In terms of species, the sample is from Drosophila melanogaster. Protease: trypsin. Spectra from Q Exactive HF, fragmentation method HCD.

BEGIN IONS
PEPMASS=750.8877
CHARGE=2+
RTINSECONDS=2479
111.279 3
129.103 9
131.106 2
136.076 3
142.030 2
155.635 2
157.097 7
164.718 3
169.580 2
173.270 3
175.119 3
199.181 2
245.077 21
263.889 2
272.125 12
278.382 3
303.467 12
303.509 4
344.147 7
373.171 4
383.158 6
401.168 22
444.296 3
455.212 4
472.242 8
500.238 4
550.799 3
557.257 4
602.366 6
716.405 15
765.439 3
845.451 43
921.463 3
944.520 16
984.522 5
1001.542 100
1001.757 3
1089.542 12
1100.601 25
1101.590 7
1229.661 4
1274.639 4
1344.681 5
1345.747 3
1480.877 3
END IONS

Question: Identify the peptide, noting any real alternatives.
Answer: GVDEVGVENGTGIVR (confidence 0.99)

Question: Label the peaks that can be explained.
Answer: a2 at 129.103; b2 at 157.097; y1 at 175.119; internal DE at 245.077; b3 at 272.125; internal VDE at 344.147; a4 at 373.171; b4-H2O at 383.158; b4 at 401.168; y4 at 444.296; a5 at 472.242; b5 at 500.238; y11 2+ at 550.799; b6 at 557.257; y6 at 602.366; y7 at 716.405; y8 at 845.451; y9 at 944.520; y10-NH3 at 984.522; y10 at 1001.542; y11 at 1100.601; y12 at 1229.661; y13 at 1344.681